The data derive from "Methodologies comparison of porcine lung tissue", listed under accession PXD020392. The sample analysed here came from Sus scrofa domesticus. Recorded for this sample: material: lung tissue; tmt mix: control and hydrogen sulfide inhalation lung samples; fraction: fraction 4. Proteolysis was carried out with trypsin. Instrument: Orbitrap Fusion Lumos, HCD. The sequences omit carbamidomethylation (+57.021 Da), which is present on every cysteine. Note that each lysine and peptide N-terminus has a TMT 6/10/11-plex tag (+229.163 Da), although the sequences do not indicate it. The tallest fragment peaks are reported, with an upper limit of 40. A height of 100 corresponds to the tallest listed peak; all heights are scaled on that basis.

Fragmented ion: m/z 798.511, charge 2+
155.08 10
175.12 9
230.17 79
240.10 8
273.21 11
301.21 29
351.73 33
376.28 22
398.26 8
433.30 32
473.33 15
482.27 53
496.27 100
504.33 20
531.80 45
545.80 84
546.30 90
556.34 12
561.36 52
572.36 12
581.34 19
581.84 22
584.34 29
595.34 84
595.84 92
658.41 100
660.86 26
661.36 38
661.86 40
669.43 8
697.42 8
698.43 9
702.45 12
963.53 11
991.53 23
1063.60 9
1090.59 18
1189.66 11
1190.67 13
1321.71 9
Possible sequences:
  AAISLIPEVPK 0.90
PTMs: only the fixed ones
Formula: C69[13C]8H132N14[15N]2O19
Calculated mass: 1595.0064 Da
Cleavages seen: 5 of 10
What each peak is:
155.08 10 ?
175.12 9 ?
230.17 79 tag ion
240.10 8 ?
273.21 11 a1
301.21 29 b1
351.73 33 ?
376.28 22 y1
398.26 8 ?
433.30 32 ?
473.33 15 y2
482.27 53 ?
496.27 100 ?
504.33 20 ?
531.80 45 ?
545.80 84 ?
546.30 90 ?
556.34 12 y8++
561.36 52 ?
572.36 12 b4
581.34 19 ?
581.84 22 ?
584.34 29 ?
595.34 84 ?
595.84 92 ?
658.41 100 ?
660.86 26 ?
661.36 38 ?
661.86 40 ?
669.43 8 ?
697.42 8 ?
698.43 9 ?
702.45 12 ?
963.53 11 ?
991.53 23 ?
1063.60 9 ?
1090.59 18 ?
1189.66 11 ?
1190.67 13 ?
1321.71 9 ?
Likely also present: KDCEVVMMIGLPGAGK/3 at m/z 798.12, with 433.30 = y2, 504.33 = y3, 561.36 = y4, 658.41 = y5, 702.45 = b2, 991.53 = b4, 1090.59 = b5, 1189.66 = b6